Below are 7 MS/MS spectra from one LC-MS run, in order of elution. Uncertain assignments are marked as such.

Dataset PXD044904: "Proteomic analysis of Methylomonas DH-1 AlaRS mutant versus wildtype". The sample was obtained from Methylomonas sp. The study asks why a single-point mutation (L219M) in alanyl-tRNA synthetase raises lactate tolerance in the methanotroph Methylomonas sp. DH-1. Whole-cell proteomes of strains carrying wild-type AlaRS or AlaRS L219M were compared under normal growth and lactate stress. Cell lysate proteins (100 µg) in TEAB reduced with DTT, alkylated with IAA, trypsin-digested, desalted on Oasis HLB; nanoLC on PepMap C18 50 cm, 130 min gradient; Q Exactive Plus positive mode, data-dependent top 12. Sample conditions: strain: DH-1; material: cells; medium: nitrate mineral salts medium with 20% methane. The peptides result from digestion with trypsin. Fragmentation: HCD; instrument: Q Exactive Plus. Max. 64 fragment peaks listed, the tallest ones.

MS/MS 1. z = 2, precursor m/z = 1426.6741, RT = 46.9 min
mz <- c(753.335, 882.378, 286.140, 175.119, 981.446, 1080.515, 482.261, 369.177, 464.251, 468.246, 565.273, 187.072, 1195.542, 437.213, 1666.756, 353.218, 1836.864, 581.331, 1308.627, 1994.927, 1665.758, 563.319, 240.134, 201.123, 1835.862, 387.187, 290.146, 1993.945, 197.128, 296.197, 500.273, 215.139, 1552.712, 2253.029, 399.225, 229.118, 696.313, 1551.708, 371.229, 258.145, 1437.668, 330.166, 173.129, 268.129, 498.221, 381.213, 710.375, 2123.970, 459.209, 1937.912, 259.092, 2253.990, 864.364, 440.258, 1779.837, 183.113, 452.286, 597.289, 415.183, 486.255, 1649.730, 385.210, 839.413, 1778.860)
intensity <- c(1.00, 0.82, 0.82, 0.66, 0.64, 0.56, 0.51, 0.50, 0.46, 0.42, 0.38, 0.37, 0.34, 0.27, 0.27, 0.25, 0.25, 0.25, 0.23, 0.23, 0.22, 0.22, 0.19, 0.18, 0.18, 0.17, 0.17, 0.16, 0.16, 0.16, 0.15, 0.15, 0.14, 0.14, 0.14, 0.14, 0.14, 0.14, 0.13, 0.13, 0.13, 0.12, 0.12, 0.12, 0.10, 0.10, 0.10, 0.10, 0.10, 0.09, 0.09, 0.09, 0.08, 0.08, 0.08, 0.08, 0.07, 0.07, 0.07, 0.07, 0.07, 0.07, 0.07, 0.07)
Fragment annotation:
- y1, 175.119
- y2, 290.146
- y3, 437.213
- y4, 565.273
- y5, 696.313
- y6, 753.335
- y7, 882.378
- y8, 981.446
- y9, 1080.515
- y10, 1195.542
- y11, 1308.627
- y12, 1437.668
- y13, 1551.708
- y14, 1666.756
- y15, 1779.837
- y16, 1836.864
- y17, 1937.912
- y18, 1994.927
- y19, 2123.970
- b2, 187.072
- b3, 286.140
- b4, 399.225
- b5, 500.273
- y7-H2O, 864.364
- y14-NH3, 1649.730
- b3-H2O, 268.129
- b4-H2O, 381.213
- b5-H2O, 482.261
- b6-H2O, 581.331
- b7-H2O, 710.375
- b8-H2O, 839.413
- a3, 258.145
- a4, 371.229
- internal-TV-CO, 173.129
- internal-TV-H2O, 183.113
- internal-IT-H2O, 197.128
- internal-TV, 201.123
- internal-IT, 215.139
- internal-VE, 229.118
- internal-EE, 259.092
- internal-TVE, 330.166
- internal-VVEG, 385.210
- internal-TGLN[Deamidated], 387.187
- internal-VEEG, 415.183
- internal-TVEE, 459.209
- y13 13C, 1552.712
Top candidate: EGVITVEEGTGLN[Deamidated]NELDVVEGMQFDR with an M+1 precursor
How sure: toss-up, 50%
Other possibilities: EGVITVEEGTGLNN[Deamidated]ELDVVEGMQFDR with an M+1 precursor - long shot, 30%; EGVITVEEGTGLNNELDVVEGMQFDR with an M+2 precursor - long shot, 5%

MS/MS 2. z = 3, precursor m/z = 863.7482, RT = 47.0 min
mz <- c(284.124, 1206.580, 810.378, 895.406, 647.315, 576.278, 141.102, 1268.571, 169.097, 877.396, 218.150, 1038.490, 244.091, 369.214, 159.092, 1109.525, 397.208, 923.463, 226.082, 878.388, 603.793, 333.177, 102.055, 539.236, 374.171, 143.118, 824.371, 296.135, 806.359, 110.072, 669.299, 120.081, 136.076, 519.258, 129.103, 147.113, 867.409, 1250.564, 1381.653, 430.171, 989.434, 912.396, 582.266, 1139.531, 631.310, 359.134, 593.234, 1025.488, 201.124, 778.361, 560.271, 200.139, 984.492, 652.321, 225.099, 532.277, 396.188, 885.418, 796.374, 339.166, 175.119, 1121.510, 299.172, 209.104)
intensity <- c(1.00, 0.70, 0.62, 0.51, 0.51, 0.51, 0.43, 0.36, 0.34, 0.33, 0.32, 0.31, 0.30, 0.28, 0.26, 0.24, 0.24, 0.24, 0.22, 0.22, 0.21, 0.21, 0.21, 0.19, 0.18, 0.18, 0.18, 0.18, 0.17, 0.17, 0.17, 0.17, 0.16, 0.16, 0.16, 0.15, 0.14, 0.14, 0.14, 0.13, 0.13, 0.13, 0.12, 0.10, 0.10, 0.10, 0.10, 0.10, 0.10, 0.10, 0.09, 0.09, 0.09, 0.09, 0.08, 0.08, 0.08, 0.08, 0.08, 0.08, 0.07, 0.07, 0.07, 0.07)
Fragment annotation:
- y1, 147.113
- y2, 218.150
- y3, 333.177
- y4, 519.258
- y5, 576.278
- y6, 647.315
- y7, 810.378
- y8, 923.463
- y9, 1038.490
- y10, 1109.525
- y11, 1206.580
- y11 2+, 603.793
- b2, 244.091
- b7, 824.371
- b8, 895.406
- b10, 1139.531
- b11, 1268.571
- b12, 1381.653
- y1-H2O, 129.103
- y2-H2O, 200.139
- y2-NH3, 201.124
- b2-H2O, 226.082
- b3-H2O, 339.166
- b4-H2O, 396.188
- b5-H2O, 582.266
- b6-H2O, 669.299
- b7-H2O, 806.359
- b8-H2O, 877.396
- b8-NH3, 878.388
- b10-H2O, 1121.510
- b11-H2O, 1250.564
- a1, 102.055
- a7, 796.374
- a8, 867.409
- internal-AP-CO, 141.102
- internal-AP, 169.097
- internal-HA, 209.104
- internal-SH, 225.099
- internal-PAD, 284.124
- internal-SHA, 296.135
- internal-GWD, 359.134
- internal-PFE, 374.171
- internal-IPAD, 397.208
- internal-AGWD, 430.171
- internal-PADIY, 560.271
- internal-PADIYA, 631.310
- immonium H, 110.072
- immonium F, 120.081
- immonium Y, 136.076
- immonium W, 159.092
Top candidate: ENLGWSHAPFEIPADIYAGWDAK with an M+2 precursor
How sure: near certain, 99%
Other possibilities: none in contention
Modified residues: none; Formula: C121H167N29O35

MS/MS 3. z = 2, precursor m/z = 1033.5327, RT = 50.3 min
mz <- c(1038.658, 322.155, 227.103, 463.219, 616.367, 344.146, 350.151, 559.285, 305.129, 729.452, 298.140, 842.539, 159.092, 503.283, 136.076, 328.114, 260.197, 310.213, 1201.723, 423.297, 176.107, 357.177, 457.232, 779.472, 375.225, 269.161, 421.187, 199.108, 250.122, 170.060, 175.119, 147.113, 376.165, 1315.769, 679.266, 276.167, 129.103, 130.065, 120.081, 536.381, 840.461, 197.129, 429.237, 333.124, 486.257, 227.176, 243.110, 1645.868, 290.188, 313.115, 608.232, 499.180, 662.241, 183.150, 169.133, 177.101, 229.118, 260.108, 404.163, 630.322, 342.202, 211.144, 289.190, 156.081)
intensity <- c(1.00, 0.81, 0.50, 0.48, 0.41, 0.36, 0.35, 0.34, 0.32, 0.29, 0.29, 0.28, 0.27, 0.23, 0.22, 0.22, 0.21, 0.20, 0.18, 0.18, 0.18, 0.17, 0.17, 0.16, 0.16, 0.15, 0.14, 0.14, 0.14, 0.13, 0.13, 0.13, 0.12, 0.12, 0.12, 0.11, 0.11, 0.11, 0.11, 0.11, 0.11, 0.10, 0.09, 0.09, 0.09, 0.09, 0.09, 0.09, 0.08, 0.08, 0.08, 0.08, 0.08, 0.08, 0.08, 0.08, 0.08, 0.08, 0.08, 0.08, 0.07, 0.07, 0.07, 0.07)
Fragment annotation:
- y1, 147.113
- y2, 260.197
- y3, 375.225
- y4, 503.283
- y5, 616.367
- y6, 729.452
- y7, 842.539
- y9, 1038.658
- y10, 1201.723
- y11, 1315.769
- b2, 350.151
- b3, 421.187
- y1-H2O, 129.103
- y4-NH3, 486.257
- a2, 322.155
- internal-PV-CO, 169.133
- internal-PV, 197.129
- internal-LL, 227.176
- internal-DL, 229.118
- internal-QN, 243.110
- internal-PVL, 310.213
- internal-LQD, 357.177
- internal-PVLL, 423.297
- internal-PVLLL, 536.381
- immonium Y, 136.076
- immonium W, 159.092
Top candidate: WYAN[Deamidated]SQNYPVLLLQDLK
How sure: likely, 75%
Other possibilities: WYANSQ[Deamidated]NYPVLLLQDLK - long shot, 10%

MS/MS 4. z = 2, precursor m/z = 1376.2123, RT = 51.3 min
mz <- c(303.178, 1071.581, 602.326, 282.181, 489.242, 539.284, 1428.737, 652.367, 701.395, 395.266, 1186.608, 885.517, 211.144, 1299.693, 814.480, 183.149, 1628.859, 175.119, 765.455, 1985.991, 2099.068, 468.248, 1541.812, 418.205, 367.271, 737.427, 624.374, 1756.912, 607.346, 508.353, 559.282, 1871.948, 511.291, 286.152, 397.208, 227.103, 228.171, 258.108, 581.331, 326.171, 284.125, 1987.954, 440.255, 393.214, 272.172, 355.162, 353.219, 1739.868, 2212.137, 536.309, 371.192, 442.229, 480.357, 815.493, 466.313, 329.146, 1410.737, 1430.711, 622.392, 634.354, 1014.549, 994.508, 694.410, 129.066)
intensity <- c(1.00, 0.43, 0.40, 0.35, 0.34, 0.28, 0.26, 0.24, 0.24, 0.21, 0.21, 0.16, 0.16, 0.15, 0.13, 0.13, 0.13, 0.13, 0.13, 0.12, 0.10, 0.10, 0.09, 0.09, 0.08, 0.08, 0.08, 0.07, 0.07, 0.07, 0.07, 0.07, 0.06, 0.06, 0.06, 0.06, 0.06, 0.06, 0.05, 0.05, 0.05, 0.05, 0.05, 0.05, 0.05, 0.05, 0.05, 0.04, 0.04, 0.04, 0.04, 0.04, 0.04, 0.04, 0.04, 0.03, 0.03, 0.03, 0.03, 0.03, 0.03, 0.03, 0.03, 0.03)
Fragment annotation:
- y1, 175.119
- y2, 303.178
- y3, 418.205
- y4, 489.242
- y5, 602.326
- y6, 701.395
- y7, 814.480
- y8, 885.517
- y10, 1071.581
- y11, 1186.608
- y12, 1299.693
- y13, 1428.737
- y14, 1541.812
- y15, 1628.859
- y16, 1756.912
- y17, 1871.948
- y18, 1985.991
- y19, 2099.068
- y20, 2212.137
- b2, 129.066
- b3, 258.108
- b4, 355.162
- b5, 468.248
- b6, 539.284
- b7, 652.367
- b8, 765.455
- y2-NH3, 286.152
- y13-H2O, 1410.737
- b7-H2O, 634.354
- a6, 511.291
- a7, 624.374
- internal-PL-CO, 183.149
- internal-PL, 211.144
- internal-EP, 227.103
- internal-PLA, 282.181
- internal-GEP, 284.125
- internal-GEAL, 371.192
- internal-PLAL, 395.266
- internal-GEPL, 397.208
- internal-PLALL, 508.353
- internal-PLALLN, 622.392
Top candidate: AGEPLALLNDQSIELDGEALVIADQR with an M+1 precursor
How sure: near certain, 99%
Other possibilities: none in contention
Modified residues: none; Formula: C118H196N32O43

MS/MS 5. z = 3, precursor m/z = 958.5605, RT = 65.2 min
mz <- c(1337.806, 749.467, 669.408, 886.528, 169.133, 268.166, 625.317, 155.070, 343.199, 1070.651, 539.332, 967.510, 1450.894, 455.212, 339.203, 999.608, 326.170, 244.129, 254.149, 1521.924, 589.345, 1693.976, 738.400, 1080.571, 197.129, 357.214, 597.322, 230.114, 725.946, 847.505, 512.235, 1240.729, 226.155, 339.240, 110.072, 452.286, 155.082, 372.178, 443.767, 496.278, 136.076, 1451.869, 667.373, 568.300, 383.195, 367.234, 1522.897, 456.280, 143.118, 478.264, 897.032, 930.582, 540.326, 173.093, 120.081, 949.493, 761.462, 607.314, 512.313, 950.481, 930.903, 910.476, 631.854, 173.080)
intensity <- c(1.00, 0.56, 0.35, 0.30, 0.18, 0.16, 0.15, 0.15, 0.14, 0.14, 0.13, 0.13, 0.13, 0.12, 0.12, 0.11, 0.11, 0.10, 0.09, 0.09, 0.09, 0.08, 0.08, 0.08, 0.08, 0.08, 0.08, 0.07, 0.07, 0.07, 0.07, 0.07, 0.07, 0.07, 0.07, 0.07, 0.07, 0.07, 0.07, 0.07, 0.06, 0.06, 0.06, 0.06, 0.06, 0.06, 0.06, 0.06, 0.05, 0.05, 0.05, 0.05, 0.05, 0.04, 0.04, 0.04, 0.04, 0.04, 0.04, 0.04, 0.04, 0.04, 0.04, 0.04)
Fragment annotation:
- y5, 539.332
- y7, 749.467
- y8, 886.528
- y8 2+, 443.767
- y9, 999.608
- y10, 1070.651
- y13, 1337.806
- y13 2+, 669.408
- y14, 1450.894
- y14 2+, 725.946
- y15, 1521.924
- y15 2+, 761.462
- y17 2+, 847.505
- y18 2+, 897.032
- b3, 268.166
- b4, 367.234
- b5, 496.278
- b6, 625.317
- b7, 738.400
- b9, 967.510
- b5-H2O, 478.264
- b6-H2O, 607.314
- b9-H2O, 949.493
- b9-NH3, 950.481
- a2, 143.118
- a4, 339.240
- a6, 597.322
- internal-GP, 155.082
- internal-PV-CO, 169.133
- internal-TA, 173.093
- internal-PV, 197.129
- internal-TQ, 230.114
- internal-TAA, 244.129
- internal-GPV, 254.149
- internal-PVE, 326.170
- internal-ALPG, 339.203
- internal-ITQ, 343.199
- internal-TAAL, 357.214
- internal-EEI, 372.178
- internal-GPVE, 383.195
- internal-PGIAI, 452.286
- internal-PVEE, 455.212
- internal-ITQL, 456.280
- internal-PVEEI, 568.300
- internal-PGIAIH, 589.345
- immonium H, 110.072
Top candidate: IGPVEEITQLVTAALPGIAIHPLPVAPR with an M+1 precursor
How sure: near certain, 99%
Other possibilities: none in contention
Modified residues: none; Formula: C133H222N34O36

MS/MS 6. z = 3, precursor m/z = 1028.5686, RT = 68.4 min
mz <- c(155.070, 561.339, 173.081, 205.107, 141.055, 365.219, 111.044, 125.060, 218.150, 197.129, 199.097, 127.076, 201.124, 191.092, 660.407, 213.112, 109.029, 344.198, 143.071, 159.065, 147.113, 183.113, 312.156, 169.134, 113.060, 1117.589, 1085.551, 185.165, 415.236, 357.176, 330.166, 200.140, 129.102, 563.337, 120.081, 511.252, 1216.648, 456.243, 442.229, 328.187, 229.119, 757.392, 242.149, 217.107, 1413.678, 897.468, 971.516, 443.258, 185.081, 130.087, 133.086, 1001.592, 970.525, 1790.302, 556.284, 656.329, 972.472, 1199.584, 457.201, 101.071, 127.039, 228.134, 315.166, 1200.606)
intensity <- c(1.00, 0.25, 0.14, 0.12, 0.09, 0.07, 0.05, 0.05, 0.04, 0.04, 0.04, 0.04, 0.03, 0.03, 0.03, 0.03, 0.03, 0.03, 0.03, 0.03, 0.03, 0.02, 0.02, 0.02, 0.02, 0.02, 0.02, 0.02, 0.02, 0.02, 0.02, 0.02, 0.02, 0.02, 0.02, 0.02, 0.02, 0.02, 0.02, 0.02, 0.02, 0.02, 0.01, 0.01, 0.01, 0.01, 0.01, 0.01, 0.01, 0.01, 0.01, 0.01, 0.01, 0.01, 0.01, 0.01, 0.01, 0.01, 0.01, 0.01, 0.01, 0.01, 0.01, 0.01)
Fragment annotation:
- y1, 147.113
- y2, 218.150
- y3, 365.219
- y3 2+, 183.113
- y5, 561.339
- y6, 660.407
- b2, 201.124
- b3, 330.166
- b9, 970.525
- b10, 1085.551
- y1-H2O, 129.102
- y1-NH3, 130.087
- y2-H2O, 200.140
- b3-H2O, 312.156
- internal-INS, 315.166
- internal-VDL, 328.187
- internal-PVF, 344.198
- internal-EIN, 357.176
- internal-PVFA, 415.236
- internal-LNVD, 442.229
- immonium F, 120.081
Top candidate: LSEINSLNVDLVDIEVLVDNNLVPVFAK with an M+2 precursor
How sure: toss-up, 40%
Other possibilities: LSEINSLNVDLVDIEVLVDN[Deamidated]NLVPVFAK with an M+1 precursor - long shot, 25%; LSEINSLNVDLVDIEVLVDNN[Deamidated]LVPVFAK with an M+1 precursor - long shot, 20%

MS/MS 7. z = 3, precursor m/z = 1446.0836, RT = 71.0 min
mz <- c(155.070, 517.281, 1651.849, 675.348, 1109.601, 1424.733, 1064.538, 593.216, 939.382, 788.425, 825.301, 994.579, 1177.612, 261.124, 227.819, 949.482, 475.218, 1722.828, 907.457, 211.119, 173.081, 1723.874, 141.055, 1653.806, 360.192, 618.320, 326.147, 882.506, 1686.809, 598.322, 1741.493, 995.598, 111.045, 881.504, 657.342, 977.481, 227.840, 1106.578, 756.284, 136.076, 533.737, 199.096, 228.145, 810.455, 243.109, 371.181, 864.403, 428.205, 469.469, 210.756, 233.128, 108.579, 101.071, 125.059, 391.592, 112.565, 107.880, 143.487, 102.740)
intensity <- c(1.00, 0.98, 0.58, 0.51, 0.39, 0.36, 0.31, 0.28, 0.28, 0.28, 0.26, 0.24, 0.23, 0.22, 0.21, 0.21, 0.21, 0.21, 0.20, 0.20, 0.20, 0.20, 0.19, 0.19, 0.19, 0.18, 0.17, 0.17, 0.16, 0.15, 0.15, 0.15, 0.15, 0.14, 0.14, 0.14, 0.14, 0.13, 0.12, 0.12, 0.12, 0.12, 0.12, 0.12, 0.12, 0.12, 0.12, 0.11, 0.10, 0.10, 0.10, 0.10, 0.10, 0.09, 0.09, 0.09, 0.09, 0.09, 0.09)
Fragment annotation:
- y4, 517.281
- y5, 618.320
- y6, 675.348
- y7, 788.425
- y9, 1064.538
- y10, 1177.612
- y14, 1651.849
- y15, 1722.828
- b2, 228.145
- b7, 810.455
- b8, 881.504
- b9, 994.579
- b10, 1109.601
- b13, 1424.733
- b16 2+, 907.457
- y6-H2O, 657.342
- b2-NH3, 211.119
- b17-NH3 2+, 949.482
- internal-NQ, 243.109
- internal-PYVD, 475.218
- immonium Q, 101.071
- immonium Y, 136.076
- b8 13C, 882.506
Top candidate: ARPLIQMALDSLDFNQTVALADQVAPYVDIFEIGTPC[Carbamidomethyl]IK with an M+3 precursor
How sure: very likely, 90%
Other possibilities: none in contention
Modified residues: carbamidomethylation on C37; Formula: C195H310N48O59S2